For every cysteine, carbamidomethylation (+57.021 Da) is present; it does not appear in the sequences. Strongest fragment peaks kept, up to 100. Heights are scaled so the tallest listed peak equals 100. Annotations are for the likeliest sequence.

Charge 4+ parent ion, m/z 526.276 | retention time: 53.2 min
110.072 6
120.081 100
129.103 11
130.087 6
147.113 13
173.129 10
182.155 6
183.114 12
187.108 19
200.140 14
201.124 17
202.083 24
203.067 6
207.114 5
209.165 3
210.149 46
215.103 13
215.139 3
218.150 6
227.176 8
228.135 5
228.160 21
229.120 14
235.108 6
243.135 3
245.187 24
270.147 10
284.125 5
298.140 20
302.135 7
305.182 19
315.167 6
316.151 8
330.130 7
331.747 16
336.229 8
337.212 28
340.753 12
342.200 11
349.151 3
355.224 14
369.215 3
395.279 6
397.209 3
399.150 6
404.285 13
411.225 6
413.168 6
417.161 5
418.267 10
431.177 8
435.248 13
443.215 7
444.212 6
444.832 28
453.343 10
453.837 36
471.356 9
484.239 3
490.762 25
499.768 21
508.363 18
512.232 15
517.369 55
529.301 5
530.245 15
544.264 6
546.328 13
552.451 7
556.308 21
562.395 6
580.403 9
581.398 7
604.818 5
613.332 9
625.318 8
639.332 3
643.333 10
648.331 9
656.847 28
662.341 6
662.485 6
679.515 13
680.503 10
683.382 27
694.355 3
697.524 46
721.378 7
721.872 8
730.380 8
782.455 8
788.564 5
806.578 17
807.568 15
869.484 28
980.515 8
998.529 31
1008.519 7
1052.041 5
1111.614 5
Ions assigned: 147.113 y1 | 218.150 y2 | 305.182 y3 | 418.267 y4 | 546.328 y5 | 683.382 y6 | 342.200 y6²⁺ | 782.455 y7 | 869.484 y8 | 435.248 y8²⁺ | 998.529 y9 | 499.768 y9²⁺ | 1111.614 y10 | 556.308 y10²⁺ | 613.332 y11²⁺ | 656.847 y12²⁺ | 730.380 y13²⁺ | 625.318 y17³⁺ | 229.120 b2 | 443.215 b4 | 530.245 b5 | 643.333 b6 | 129.103 y1-H2O | 130.087 y1-NH3 | 200.140 y2-H2O | 529.301 y5-NH3 | 980.515 y9-H2O | 490.762 y9-H2O²⁺ | 604.818 y11-NH3²⁺ | 648.331 y12-NH3²⁺ | 721.378 y13-H2O²⁺ | 721.872 y13-NH3²⁺ | 512.232 b5-H2O | 201.124 a2 | 187.108 internal SV | 202.083 internal SN | 203.067 internal DS | 207.114 internal FS-CO | 215.103 internal DV | 215.139 internal IE-CO | 228.135 internal NI | 235.108 internal FS | 243.135 internal IE | 284.125 internal VDS-H2O | 298.140 internal DSL-H2O | 302.135 internal VDS | 315.167 internal SNI | 316.151 internal DSL | 330.130 internal DVD | 349.151 internal FSN | 417.161 internal DVDS | 444.212 internal SNIE | 110.072 H immonium | 120.081 F immonium
ID: LDVDSLFSNIESVHQISAK, 0.99
Formula: C92H148N24O32
From protein: Rho guanine nucleotide exchange factor 38 (ARHGEF38, Q9NXL2)
Position in protein: 132-150

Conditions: Sample from Homo sapiens. The sample was digested using trypsin. For these spectra the fragmentation method was HCD.